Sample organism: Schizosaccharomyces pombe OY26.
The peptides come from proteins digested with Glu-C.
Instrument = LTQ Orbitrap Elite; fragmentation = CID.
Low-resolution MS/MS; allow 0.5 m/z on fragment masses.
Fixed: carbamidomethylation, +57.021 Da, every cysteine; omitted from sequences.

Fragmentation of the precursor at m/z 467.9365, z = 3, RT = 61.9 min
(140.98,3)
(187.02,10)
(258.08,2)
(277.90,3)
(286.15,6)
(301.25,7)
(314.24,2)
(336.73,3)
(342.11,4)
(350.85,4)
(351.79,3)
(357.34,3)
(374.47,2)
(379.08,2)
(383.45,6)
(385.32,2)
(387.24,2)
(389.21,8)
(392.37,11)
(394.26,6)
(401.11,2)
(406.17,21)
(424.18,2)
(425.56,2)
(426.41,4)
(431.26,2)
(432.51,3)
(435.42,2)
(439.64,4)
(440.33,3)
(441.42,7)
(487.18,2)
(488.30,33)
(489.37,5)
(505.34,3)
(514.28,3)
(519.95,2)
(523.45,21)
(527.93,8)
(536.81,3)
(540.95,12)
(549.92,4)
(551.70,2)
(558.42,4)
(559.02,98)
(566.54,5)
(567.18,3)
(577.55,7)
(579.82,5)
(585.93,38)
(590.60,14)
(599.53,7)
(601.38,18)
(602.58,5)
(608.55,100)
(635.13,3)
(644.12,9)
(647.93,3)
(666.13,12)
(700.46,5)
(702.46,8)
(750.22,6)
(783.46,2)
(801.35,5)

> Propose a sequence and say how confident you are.
1. ADVANKTTLVKLE (0.99)

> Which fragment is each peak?
b2 = 187.02 | b3 = 286.15 | y3 = 389.21 | b8-H2O++ = 392.37 | y11+++ = 406.17 | y4 = 488.30 | y4 iso1 = 489.37 | y9++ = 523.45 | y10++ = 559.02 | y5 = 601.38 | y5 iso1 = 602.58 | y11++ = 608.55 | y12++ = 666.13 | b7 = 700.46 | y6 = 702.46 | b8 = 801.35

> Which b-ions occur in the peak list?
b2, b3, b7 and b8.